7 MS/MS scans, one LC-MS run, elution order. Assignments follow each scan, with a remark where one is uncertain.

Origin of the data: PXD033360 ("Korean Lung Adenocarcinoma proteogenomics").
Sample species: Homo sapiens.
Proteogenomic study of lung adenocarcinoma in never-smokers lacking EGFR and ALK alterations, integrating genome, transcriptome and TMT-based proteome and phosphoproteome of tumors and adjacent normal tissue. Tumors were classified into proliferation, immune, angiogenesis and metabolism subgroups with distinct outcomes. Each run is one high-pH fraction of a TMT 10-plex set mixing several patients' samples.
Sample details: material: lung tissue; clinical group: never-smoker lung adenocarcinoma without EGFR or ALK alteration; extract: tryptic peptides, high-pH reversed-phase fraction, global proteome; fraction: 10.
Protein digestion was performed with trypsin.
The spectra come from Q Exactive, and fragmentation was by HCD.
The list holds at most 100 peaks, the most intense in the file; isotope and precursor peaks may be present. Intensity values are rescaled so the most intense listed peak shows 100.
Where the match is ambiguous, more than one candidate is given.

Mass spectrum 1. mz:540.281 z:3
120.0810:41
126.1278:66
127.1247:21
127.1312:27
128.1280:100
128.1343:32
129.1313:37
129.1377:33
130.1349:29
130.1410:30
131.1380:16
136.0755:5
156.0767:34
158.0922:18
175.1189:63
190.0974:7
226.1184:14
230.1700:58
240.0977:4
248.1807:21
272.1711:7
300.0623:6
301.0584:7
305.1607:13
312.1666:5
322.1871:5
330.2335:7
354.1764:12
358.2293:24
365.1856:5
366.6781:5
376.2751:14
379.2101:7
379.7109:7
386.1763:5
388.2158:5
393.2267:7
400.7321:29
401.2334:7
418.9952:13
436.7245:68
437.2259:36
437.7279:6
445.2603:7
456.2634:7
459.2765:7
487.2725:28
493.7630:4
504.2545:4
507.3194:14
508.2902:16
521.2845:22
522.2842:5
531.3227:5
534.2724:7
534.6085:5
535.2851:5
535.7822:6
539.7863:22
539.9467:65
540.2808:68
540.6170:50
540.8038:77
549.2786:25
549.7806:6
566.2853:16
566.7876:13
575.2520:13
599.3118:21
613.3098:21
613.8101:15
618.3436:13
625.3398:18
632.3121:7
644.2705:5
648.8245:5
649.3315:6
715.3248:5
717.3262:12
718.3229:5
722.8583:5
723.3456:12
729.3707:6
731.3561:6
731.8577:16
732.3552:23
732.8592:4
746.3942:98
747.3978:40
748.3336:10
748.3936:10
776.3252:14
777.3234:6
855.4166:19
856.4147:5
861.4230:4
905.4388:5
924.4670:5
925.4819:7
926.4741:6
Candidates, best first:
1. (+229.16)-QENRDPQQAFR with an M+1 precursor (confidence 99%)
Fragment matches:
y1 175.12
y2 322.19
y3 393.23
y4 521.28
y6 746.39
y7 861.42
y9++ 566.29
b1 358.23
b2 487.27
b4++ 379.21
b5++ 436.72
b7++ 549.28
b8++ 613.31
b9++ 648.82
y1-NH3 158.09
y2-NH3 305.16
y4-NH3 504.25
y5-NH3 632.31
y6-NH3 729.37
y6-NH3++ 365.19
b5-NH3 855.42
a1 330.23
a2 459.28
prec-NH3+++ 534.27
prec+++ 539.95
PQ internal 226.12
PQQ internal 354.18
NRD internal 386.18
F immonium 120.08
tag ion 230.17
reporter 126.13
reporter 127.12
reporter 127.13
reporter 128.13
reporter 128.13
reporter 129.13
reporter 129.14
reporter 130.13
reporter 130.14
reporter 131.14
b4++ iso1 379.71
b5++ iso1 437.23
b5++ iso2 437.73
y4 iso1 522.28
prec-NH3+++ iso1 534.61
prec+++ iso1 540.28
prec+++ iso2 540.62
b7++ iso1 549.78
y9++ iso1 566.79
b8++ iso1 613.81
b9++ iso1 649.33
y6 iso1 747.40
b5-NH3 iso1 856.41

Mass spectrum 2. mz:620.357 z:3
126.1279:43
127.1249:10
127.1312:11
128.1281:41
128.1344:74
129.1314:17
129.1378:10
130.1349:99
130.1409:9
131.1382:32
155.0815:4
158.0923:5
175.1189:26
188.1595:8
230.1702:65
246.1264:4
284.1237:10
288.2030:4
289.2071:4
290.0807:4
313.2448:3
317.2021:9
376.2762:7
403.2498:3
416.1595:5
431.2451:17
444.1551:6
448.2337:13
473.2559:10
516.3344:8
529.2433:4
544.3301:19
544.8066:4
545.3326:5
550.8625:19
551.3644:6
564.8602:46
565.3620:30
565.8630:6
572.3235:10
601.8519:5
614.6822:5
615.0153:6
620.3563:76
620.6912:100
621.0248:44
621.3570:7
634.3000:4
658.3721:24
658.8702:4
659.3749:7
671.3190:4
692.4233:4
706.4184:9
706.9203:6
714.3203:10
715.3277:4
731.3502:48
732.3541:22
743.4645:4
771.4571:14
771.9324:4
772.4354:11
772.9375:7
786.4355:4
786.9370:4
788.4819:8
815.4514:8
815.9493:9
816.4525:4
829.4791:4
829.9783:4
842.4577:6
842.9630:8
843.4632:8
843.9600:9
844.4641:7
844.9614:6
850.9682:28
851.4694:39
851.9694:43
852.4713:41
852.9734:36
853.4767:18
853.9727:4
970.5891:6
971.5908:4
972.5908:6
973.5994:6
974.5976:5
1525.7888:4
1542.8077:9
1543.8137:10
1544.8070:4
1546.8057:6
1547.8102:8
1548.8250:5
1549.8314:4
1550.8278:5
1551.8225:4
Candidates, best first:
1. (+229.16)-SNLNLK(+229.16)PGEC(+57.02)LR (confidence 99%)
Fragment matches:
y1 175.12
y2 288.20
y3 448.23
y5 634.30
y6 731.35
y7++ 544.81
y11++ 771.93
b1 317.20
b2 431.25
b3 544.33
b4 658.37
b5 771.46
b6++ 564.86
b9++ 706.42
b10++ 786.44
y1-NH3 158.09
y6-NH3 714.32
a2 403.25
a3 516.33
a5 743.46
prec-NH3+++ 614.68
prec+++ 620.36
PG internal 155.08
PGE internal 284.12
EC(+57.02) internal 290.08
PGEC(+57.02) internal 444.16
tag ion 230.17
reporter 126.13
reporter 127.12
reporter 127.13
reporter 128.13
reporter 128.13
reporter 129.13
reporter 129.14
reporter 130.13
reporter 130.14
reporter 131.14
b3 iso1 545.33
b6++ iso1 565.36
b6++ iso2 565.86
prec-NH3+++ iso1 615.02
prec+++ iso1 620.69
prec+++ iso2 621.02
prec+++ iso3 621.36
b4 iso1 659.37
b9++ iso1 706.92
y6-NH3 iso1 715.33
y6 iso1 732.35
b10++ iso1 786.94

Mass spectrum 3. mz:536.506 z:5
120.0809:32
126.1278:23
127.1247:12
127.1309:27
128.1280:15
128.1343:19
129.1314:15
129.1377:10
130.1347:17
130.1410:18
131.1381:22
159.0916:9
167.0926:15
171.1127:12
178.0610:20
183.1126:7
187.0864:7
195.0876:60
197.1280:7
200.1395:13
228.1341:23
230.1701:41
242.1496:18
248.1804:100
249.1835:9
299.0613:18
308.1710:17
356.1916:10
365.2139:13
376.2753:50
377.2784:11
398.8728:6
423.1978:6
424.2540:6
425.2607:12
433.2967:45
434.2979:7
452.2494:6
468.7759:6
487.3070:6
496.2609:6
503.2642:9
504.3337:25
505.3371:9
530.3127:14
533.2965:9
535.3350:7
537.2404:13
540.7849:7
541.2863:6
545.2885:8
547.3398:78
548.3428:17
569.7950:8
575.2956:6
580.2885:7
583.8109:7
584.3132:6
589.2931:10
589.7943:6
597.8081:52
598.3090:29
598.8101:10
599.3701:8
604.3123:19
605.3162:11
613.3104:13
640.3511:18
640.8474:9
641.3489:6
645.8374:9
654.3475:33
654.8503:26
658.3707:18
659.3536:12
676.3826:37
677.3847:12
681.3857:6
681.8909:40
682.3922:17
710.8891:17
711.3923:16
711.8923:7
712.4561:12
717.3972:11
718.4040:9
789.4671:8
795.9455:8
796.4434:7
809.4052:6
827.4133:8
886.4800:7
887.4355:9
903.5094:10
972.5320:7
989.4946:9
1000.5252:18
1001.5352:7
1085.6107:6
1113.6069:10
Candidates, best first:
1. (+229.16)-GHLDNISNNLLIGAINIENGK(+229.16) with an M+1 precursor (confidence 99%)
Fragment matches:
y1 376.28
y2 433.30
y3 547.34
y4 676.38
y5 789.47
y6 903.51
b2 424.25
b8++ 540.78
b9++ 597.81
b10++ 654.35
b11++ 710.89
b13++ 795.95
y3-NH3 530.31
y4-H2O 658.37
y4-NH3 659.35
y6-NH3 886.48
b9-NH3++ 589.29
b10-NH3++ 645.84
IGA internal 242.15
GAIN internal 356.19
tag ion 230.17
reporter 126.13
reporter 127.12
reporter 127.13
reporter 128.13
reporter 128.13
reporter 129.13
reporter 129.14
reporter 130.13
reporter 130.14
reporter 131.14
y1 iso1 377.28
y2 iso1 434.30
b8++ iso1 541.29
y3 iso1 548.34
b9-NH3++ iso1 589.79
b9++ iso1 598.31
b9++ iso2 598.81
b10++ iso1 654.85
y4 iso1 677.38
b11++ iso1 711.39
b11++ iso2 711.89
b13++ iso1 796.44

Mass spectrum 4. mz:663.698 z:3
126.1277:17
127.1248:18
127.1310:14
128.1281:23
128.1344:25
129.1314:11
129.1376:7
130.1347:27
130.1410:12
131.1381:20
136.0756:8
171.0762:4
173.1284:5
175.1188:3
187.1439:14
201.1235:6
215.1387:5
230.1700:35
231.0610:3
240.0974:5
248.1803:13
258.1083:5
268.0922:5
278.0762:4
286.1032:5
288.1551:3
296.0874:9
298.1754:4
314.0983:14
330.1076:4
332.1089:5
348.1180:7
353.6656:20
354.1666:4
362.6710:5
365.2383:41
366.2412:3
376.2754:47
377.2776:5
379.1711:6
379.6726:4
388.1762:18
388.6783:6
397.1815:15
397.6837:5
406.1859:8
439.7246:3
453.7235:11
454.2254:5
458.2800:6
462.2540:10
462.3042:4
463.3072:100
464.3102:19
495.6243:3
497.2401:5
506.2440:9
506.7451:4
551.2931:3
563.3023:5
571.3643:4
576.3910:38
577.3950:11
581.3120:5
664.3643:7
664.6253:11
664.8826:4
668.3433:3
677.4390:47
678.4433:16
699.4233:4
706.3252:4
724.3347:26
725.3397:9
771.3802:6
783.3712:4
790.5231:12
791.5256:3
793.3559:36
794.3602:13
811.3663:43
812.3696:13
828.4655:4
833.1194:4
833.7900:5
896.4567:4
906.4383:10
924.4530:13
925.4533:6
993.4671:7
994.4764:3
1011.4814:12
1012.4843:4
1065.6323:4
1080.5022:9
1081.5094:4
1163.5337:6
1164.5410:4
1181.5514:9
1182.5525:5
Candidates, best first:
1. (+229.16)-DST(+27.99)YSLSSTLTLSK(+229.16) (confidence 45%)
2. (+229.16)-DS(+27.99)TYSLSSTLTLSK(+229.16) (confidence 40%)
The fragments leave the site open.
Fragment matches (best match):
y1 376.28
y2 463.31
y3 576.39
y4 677.44
y5 790.52
y8 1065.63
b4 724.33
b5 811.37
b6 924.45
b7 1011.48
b4-H2O 706.33
b5-H2O 793.36
b6-H2O 906.44
b7-H2O 993.47
b8-H2O 1080.50
b9-H2O 1181.55
a5 783.37
a6 896.46
SL-CO internal 173.13
TL-CO internal 187.14
SL internal 201.12
TL internal 215.14
SLS internal 288.16
Y immonium 136.08
tag ion 230.17
reporter 126.13
reporter 127.12
reporter 127.13
reporter 128.13
reporter 128.13
reporter 129.13
reporter 129.14
reporter 130.13
reporter 130.14
reporter 131.14
y1 iso1 377.28
y2 iso1 464.31
y3 iso1 577.40
y4 iso1 678.44
b4 iso1 725.34
y5 iso1 791.53
b5-H2O iso1 794.36
b5 iso1 812.37
b6 iso1 925.45
b7-H2O iso1 994.48
b7 iso1 1012.48
b8-H2O iso1 1081.51
b9-H2O iso1 1182.55

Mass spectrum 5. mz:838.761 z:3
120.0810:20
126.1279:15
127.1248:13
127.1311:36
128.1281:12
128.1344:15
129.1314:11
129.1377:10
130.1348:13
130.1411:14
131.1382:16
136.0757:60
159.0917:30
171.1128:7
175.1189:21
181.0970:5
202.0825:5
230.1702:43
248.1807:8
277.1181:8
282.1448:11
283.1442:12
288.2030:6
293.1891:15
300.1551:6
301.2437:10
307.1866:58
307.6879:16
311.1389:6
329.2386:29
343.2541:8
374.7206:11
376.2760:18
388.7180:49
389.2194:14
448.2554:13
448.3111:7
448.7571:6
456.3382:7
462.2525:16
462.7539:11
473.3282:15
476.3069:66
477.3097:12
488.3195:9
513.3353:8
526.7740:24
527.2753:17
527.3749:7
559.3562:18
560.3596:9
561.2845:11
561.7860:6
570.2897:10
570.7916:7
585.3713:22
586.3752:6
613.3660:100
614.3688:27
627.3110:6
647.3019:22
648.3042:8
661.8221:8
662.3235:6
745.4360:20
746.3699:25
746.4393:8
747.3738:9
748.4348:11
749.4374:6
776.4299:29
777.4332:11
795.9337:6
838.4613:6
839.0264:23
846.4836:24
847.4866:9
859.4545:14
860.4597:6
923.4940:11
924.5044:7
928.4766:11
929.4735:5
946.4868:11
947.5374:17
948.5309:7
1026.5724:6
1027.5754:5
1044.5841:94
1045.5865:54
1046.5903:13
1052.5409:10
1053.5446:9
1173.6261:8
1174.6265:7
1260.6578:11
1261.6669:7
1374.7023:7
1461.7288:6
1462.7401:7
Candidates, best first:
1. (+229.16)-VFHYFESNSEPTTWASIIR with an M+1 precursor (confidence 99%)
Fragment matches:
y1 175.12
y2 288.20
y4 488.32
y5 559.36
y6 745.44
y7 846.48
y8 947.54
y9 1044.58
y10 1173.63
y11 1260.66
y12 1374.70
y13 1461.73
b1 329.24
b2 476.31
b3 613.37
b3++ 307.19
b4 776.43
b4++ 388.72
b5 923.49
b5++ 462.25
b6 1052.54
b6++ 526.77
b7++ 570.29
b8++ 627.31
y9-H2O 1026.57
b7-H2O++ 561.28
b9-H2O++ 661.82
a1 301.24
a2 448.31
a3 585.37
a4 748.43
SN internal 202.08
FE internal 277.12
PTT-H2O internal 282.14
YF-CO internal 283.14
PTT internal 300.16
YF internal 311.14
F immonium 120.08
Y immonium 136.08
W immonium 159.09
tag ion 230.17
reporter 126.13
reporter 127.12
reporter 127.13
reporter 128.13
reporter 128.13
reporter 129.13
reporter 129.14
reporter 130.13
reporter 130.14
reporter 131.14
b3++ iso1 307.69
b4++ iso1 389.22
b5++ iso1 462.75
b2 iso1 477.31
b6++ iso1 527.28
y5 iso1 560.36
b7-H2O++ iso1 561.79
b7++ iso1 570.79
a3 iso1 586.38
b3 iso1 614.37
b9-H2O++ iso1 662.32
y6 iso1 746.44
a4 iso1 749.44
b4 iso1 777.43
y7 iso1 847.49
b5 iso1 924.50
y9-H2O iso1 1027.58
y9 iso1 1045.59
y9 iso2 1046.59
b6 iso1 1053.54
y10 iso1 1174.63
y11 iso1 1261.67
y13 iso1 1462.74

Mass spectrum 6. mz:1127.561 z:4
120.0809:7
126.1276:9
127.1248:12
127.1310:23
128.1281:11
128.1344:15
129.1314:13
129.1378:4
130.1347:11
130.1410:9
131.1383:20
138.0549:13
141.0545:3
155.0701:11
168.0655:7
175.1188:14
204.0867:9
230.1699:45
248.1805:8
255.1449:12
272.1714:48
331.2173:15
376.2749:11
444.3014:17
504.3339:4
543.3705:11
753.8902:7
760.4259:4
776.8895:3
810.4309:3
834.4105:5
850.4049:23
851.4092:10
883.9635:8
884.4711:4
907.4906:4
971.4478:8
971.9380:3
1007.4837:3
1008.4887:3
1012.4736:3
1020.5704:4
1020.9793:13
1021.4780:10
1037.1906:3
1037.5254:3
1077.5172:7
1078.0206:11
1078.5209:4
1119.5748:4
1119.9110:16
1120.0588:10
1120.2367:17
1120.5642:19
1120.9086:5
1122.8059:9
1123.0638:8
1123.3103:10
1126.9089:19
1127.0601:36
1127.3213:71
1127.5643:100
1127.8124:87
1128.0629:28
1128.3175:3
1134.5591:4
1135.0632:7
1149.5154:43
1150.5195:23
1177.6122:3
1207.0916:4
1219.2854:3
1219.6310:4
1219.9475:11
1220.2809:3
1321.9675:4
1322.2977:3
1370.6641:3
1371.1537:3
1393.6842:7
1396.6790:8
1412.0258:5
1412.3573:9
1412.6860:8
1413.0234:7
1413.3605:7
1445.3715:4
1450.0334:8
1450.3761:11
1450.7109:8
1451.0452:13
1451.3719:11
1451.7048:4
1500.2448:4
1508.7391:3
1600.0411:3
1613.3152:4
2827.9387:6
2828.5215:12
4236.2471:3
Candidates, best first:
1. (+229.16)-TLVGC(+57.02)FLC(+57.02)TDRDC(+57.02)NVILGSAQEFLK(+229.16)PSDSFSAGEPR with an M+2 precursor (confidence 95%)
Fragment matches:
y1 175.12
y2 272.17
y8 850.40
y11 1149.52
y12++ 753.89
y13++ 810.43
y14++ 883.96
y19++ 1120.06
y26+++ 1037.19
b1 331.22
b2 444.30
b3 543.37
b5 760.43
b6 907.49
b7 1020.57
b10 1396.68
b11++ 776.89
b12++ 834.41
b14++ 971.45
b15++ 1020.98
b16++ 1077.52
b24++ 1500.24
b25+++ 1119.57
b28+++ 1219.29
b34+++ 1412.03
y2-NH3 255.14
b15-NH3++ 1012.47
prec-NH3++++ 1122.81
prec++++ 1127.06
F immonium 120.08
tag ion 230.17
reporter 126.13
reporter 127.12
reporter 127.13
reporter 128.13
reporter 128.13
reporter 129.13
reporter 129.14
reporter 130.13
reporter 130.14
reporter 131.14
y8 iso1 851.41
y14++ iso1 884.47
b15++ iso1 1021.48
y26+++ iso1 1037.53
b16++ iso1 1078.02
b16++ iso2 1078.52
b25+++ iso1 1119.91
b25+++ iso2 1120.24
b25+++ iso3 1120.56
prec-NH3++++ iso1 1123.06
prec-NH3++++ iso2 1123.31
y11 iso1 1150.52
b34+++ iso1 1412.36
b34+++ iso2 1412.69
b34+++ iso3 1413.02

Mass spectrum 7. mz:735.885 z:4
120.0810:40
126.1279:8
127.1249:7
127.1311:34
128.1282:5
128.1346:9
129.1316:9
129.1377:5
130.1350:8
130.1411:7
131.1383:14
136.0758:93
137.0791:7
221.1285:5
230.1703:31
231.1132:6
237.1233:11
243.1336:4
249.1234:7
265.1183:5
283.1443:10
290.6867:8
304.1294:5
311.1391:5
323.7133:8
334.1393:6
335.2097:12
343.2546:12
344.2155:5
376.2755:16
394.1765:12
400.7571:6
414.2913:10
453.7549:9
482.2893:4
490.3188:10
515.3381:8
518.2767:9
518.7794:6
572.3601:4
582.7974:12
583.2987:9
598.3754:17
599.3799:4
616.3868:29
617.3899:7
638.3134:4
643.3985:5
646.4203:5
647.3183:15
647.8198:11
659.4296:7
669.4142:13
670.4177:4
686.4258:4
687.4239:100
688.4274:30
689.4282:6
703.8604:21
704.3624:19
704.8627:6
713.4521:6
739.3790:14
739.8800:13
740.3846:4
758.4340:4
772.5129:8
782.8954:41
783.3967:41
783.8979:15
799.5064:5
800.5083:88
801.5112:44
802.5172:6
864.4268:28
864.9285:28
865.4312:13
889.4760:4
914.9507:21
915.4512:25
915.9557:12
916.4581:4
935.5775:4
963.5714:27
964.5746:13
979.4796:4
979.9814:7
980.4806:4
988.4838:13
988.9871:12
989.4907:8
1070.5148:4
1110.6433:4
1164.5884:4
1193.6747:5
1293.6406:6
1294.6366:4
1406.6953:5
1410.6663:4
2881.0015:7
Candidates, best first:
1. (+229.16)-LATTALYFTYSALEEEMERNK(+229.16) with an M+2 precursor (confidence 99%)
Fragment matches:
y1 376.28
y2 490.32
y3 646.42
y3++ 323.71
y5++ 453.75
y6++ 518.28
y7 1164.59
y7++ 582.80
y8 1293.64
y8++ 647.32
y9++ 703.86
y10++ 739.38
y11++ 782.90
y12++ 864.43
y13++ 914.95
y14++ 988.48
b1 343.25
b2 414.29
b3 515.34
b4 616.39
b5 687.42
b6 800.51
b7 963.57
b8 1110.64
y4-NH3 758.43
y5-NH3 889.48
y8-H2O++ 638.31
y14-H2O++ 979.48
b4-H2O 598.38
b5-H2O 669.41
b9-H2O 1193.67
a5 659.43
a6 772.51
a7 935.58
FT-CO internal 221.13
FT-H2O internal 231.11
TY-CO internal 237.12
LE internal 243.13
FT internal 249.12
TY internal 265.12
YF-CO internal 283.14
YF internal 311.14
F immonium 120.08
Y immonium 136.08
tag ion 230.17
reporter 126.13
reporter 127.12
reporter 127.13
reporter 128.13
reporter 128.13
reporter 129.13
reporter 129.14
reporter 130.14
reporter 130.14
reporter 131.14
Y immonium iso1 137.08
y6++ iso1 518.78
y7++ iso1 583.30
b4-H2O iso1 599.38
b4 iso1 617.39
y8++ iso1 647.82
b5-H2O iso1 670.42
b5 iso1 688.43
b5 iso2 689.43
y9++ iso1 704.36
y9++ iso2 704.86
y10++ iso1 739.88
y10++ iso2 740.38
y11++ iso1 783.40
y11++ iso2 783.90
b6 iso1 801.51
b6 iso2 802.52
y12++ iso1 864.93
y12++ iso2 865.43
y13++ iso1 915.45
y13++ iso2 915.96
y13++ iso3 916.46
b7 iso1 964.57
y14-H2O++ iso1 979.98
y14-H2O++ iso2 980.48
y14++ iso1 988.99
y14++ iso2 989.49
y8 iso1 1294.64